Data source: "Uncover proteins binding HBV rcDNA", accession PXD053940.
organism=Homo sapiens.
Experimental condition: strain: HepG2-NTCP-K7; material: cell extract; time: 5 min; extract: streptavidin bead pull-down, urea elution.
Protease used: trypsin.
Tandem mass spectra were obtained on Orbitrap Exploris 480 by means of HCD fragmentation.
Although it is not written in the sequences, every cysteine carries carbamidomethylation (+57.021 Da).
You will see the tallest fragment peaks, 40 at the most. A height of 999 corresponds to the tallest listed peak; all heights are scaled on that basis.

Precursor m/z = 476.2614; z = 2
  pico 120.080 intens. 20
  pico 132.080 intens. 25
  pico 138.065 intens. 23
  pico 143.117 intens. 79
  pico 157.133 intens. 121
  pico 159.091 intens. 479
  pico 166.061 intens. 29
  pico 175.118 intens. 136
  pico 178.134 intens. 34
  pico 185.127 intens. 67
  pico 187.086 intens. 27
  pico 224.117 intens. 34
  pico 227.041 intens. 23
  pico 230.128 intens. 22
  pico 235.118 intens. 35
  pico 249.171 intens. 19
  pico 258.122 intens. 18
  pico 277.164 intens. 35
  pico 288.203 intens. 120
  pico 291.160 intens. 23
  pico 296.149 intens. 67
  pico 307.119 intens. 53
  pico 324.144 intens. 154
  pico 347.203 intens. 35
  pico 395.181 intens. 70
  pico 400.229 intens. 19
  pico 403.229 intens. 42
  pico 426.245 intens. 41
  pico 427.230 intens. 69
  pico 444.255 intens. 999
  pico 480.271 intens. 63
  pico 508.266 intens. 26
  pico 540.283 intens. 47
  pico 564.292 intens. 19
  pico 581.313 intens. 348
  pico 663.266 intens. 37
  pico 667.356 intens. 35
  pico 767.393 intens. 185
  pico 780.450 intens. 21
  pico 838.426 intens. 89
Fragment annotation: 175.118: y1, 347.203: y3, 444.255: y4, 581.313: y5, 291.160: y5++, 767.393: y6, 838.426: y7, 185.127: b2, 508.266: b4, 426.245: y4-H2O, 427.230: y4-NH3, 564.292: y5-NH3, 157.133: a2, 480.271: a4, 230.128: int. AW-CO, 235.118: int. HP, 258.122: int. AW, 296.149: int. WH-CO, 324.144: int. WH, 395.181: int. AWH, 159.091: Imm-W
Match: IAWHPTAR, 0.99
Molecular formula: C44H66N14O10
Calculated mass: 950.5086 Da
Matched intensity: 81%
Bonds covered: 6 of 7
Precursor neutral mass: 950.508 Da
Termini: one end was not made by the enzyme
Stretches of unproven order: T6-A7